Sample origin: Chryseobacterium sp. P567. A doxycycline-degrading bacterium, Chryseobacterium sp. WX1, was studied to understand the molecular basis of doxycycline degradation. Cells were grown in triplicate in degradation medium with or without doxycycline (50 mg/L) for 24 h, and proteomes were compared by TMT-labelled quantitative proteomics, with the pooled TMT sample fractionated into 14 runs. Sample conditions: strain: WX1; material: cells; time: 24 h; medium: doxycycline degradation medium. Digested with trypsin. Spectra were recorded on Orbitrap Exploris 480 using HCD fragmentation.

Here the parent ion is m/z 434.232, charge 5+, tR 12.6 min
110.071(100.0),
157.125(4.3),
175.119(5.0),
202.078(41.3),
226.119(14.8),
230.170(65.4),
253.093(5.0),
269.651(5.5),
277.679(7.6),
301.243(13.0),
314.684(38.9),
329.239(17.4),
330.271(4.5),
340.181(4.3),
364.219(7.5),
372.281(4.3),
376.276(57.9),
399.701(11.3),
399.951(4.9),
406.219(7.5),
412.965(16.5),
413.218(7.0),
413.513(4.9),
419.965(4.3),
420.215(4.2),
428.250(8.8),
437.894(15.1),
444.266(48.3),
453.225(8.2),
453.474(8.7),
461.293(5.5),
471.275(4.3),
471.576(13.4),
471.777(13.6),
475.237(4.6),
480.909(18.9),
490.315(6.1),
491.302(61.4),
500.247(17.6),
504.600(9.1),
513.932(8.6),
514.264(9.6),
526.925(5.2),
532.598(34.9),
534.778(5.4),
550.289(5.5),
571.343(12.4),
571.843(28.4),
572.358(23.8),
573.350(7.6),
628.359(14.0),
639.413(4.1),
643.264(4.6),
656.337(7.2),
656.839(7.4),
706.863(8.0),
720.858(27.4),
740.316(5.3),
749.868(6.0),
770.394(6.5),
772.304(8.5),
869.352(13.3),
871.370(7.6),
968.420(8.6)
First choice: VDK[+229.1629]PNC[+57.0215]RPDEVHDK[+229.1629]
Reliability: very strong
Modifications: a TMT 6/10/11-plex tag on K3, carbamidomethylation on C6 and a TMT 6/10/11-plex tag on K14
Calculated monoisotopic mass: 2166.1257 Da
Bonds covered: 8 of 13
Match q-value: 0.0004
Neutral mass: 2166.124 Da
Peak identities: [(110.07, "H immonium"), (230.17, "tag ion"), (253.09, "internal-HD"), (277.68, "b3-H2O²⁺"), (314.68, "y3²⁺"), (364.22, "y4²⁺"), (376.28, "y1"), (437.89, "b9³⁺"), (480.91, "b10³⁺"), (491.30, "y2"), (500.25, "y10³⁺"), (513.93, "b11³⁺"), (514.26, "b11³⁺ isotope"), (532.60, "y11³⁺"), (534.78, "y7²⁺"), (572.36, "b3"), (628.36, "y3"), (656.34, "b9²⁺"), (656.84, "b9²⁺ isotope"), (720.86, "b10²⁺"), (740.32, "internal-PNC[+57.0215]RPD"), (749.87, "y10²⁺"), (770.39, "b11²⁺")]